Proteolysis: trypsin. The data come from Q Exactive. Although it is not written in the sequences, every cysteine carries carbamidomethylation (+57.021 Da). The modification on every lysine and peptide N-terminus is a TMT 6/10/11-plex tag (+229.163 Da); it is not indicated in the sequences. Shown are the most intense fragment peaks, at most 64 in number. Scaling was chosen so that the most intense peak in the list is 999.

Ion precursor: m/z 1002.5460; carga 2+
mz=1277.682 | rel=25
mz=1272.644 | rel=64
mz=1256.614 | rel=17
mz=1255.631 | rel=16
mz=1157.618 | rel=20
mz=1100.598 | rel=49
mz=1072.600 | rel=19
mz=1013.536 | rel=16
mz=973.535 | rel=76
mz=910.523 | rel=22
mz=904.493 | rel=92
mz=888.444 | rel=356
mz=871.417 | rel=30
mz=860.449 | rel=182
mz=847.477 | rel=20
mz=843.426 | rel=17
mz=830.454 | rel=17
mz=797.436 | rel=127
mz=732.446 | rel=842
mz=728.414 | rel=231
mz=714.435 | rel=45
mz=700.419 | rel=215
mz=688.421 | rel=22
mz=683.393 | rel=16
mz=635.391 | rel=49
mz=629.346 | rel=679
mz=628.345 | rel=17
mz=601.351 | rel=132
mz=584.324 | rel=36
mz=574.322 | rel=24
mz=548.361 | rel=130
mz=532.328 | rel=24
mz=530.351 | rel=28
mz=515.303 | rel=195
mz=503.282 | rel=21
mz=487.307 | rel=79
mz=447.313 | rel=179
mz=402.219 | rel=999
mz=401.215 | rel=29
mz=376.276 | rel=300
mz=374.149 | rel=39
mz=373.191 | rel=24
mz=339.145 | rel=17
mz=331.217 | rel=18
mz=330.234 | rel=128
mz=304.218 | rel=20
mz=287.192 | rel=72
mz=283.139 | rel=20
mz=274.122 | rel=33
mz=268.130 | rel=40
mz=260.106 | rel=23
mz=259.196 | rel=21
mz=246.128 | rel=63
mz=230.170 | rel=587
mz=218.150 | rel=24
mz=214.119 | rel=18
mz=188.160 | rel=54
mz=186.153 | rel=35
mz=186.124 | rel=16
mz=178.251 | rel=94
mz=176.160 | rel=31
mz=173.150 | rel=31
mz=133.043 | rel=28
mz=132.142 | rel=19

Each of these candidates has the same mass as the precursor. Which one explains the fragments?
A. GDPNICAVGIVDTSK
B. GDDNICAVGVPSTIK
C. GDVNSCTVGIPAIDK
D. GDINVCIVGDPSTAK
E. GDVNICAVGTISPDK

Select D (GDINVCIVGDPSTAK). Matched b and y ions: 3 for A, 3 for B, 3 for C, 16 for D and 5 for E.

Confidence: very strong, 99%
Marked peaks: 133.043 -> imm C(cam), 186.124 -> internal NV-CO, 214.119 -> internal NV, 230.170 -> cleaved tag, 246.128 -> internal CI-CO, 259.196 -> a1, 260.106 -> internal VC, 274.122 -> internal CI, 287.192 -> b1, 373.191 -> internal VCI, 374.149 -> internal NVC, 376.276 -> y1, 402.219 -> b2, 447.313 -> y2, 487.307 -> a3, 515.303 -> b3, 530.351 -> y3-H2O, 548.361 -> y3, 601.351 -> a4, 629.346 -> b4, 635.391 -> y4, 700.419 -> a5, 714.435 -> y5-H2O, 728.414 -> b5, 732.446 -> y5, 830.454 -> y6-NH3, 847.477 -> y6, 860.449 -> a6, 871.417 -> b6-NH3, 888.444 -> b6, 904.493 -> y7, 1072.600 -> a8, 1100.598 -> b8, 1157.618 -> b9, 1255.631 -> b10-NH3, 1272.644 -> b10